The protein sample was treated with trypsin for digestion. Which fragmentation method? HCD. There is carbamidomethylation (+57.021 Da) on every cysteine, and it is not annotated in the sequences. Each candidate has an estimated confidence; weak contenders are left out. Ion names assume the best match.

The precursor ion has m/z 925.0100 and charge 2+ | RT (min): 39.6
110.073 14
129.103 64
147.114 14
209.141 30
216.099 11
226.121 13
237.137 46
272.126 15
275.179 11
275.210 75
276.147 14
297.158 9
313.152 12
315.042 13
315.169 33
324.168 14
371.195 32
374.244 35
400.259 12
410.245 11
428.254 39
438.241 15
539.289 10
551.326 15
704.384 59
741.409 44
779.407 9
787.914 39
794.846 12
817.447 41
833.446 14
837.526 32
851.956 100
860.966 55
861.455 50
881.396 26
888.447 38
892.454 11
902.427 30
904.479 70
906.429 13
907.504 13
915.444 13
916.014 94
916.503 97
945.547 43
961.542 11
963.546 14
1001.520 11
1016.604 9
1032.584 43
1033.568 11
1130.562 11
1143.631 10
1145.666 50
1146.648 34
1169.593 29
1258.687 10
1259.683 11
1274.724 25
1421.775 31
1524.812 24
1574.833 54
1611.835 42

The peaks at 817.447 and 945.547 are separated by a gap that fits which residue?
Measured gap 128.100 versus residue mass 128.095: a match to lysine (K).

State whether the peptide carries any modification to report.
None.

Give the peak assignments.
y1 147.114; y2 275.210; y7 833.446; y8 904.479; y9 1032.584; y10 1145.666; y12 1421.775; y15^2 860.966; b3 315.169; b4 428.254; b7 817.447; b8 945.547; b14 1574.833; b14^2 787.914; b15^2 851.956; y1-H2O 129.103; b3-H2O 297.158; b4-H2O 410.245; b14-NH3^2 779.407; a4 400.259; precursor-H2O^2 916.014; precursor-NH3^2 916.503

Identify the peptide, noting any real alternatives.
1) KGEIFELKAELNSDKK (99%)

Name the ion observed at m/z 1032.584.
It is y9 at m/z 1032.584: the last 9 residues (KAELNSDKK), charge 1+.